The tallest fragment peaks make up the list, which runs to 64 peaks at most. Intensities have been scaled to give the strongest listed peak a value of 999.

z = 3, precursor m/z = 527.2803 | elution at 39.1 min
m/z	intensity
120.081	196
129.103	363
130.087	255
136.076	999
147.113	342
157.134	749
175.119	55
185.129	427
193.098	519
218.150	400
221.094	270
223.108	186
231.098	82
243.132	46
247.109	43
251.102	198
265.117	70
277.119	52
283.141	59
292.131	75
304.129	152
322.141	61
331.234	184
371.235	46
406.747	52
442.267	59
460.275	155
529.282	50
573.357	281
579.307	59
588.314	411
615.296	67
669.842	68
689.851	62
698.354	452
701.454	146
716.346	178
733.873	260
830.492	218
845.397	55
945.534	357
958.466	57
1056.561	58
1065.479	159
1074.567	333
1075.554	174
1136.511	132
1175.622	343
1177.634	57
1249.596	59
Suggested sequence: IAGYTEDEKLEIAK (99%)
Formula: C70H114N16O25
Calculated mass: 1578.8141 Da
Precursor mass error: +3.1 ppm
Explained intensity: 84%
Protein match: Lon protease (lon, P0C113)
Protein positions: 501-514
Species: Brucella abortus
Neutral mass: 1578.819 Da
Order not shown by the fragments: none
Fragment assignments:
y1-H2O	129.103
y1-NH3	130.087
immonium Y	136.076
y1	147.113
a2	157.134
b2	185.129
int(GY-CO)	193.098
y2	218.150
int(GY)	221.094
int(TE)	231.098
int(LE)	243.132
int(YT-H2O)	247.109
int(YT)	265.117
int(AGY)	292.131
int(GYT-H2O)	304.129
int(GYT)	322.141
y3	331.234
y7-H2O 2+	406.747
y4-H2O	442.267
y4	460.275
y9-NH3 2+	529.282
y5	573.357
y10-H2O 2+	579.307
y10 2+	588.314
y11 2+	669.842
y12-NH3 2+	689.851
y12 2+	698.354
y6	701.454
y13 2+	733.873
y7	830.492
y8	945.534
y9-H2O	1056.561
y9	1074.567
y10	1175.622
b11	1249.596

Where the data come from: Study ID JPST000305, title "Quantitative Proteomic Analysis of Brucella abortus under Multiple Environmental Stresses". Sample: Brucella abortus. Conditions of this sample: strain: 104-M; material: cells. Cleavage enzyme: trypsin. Data were collected on Q Exactive.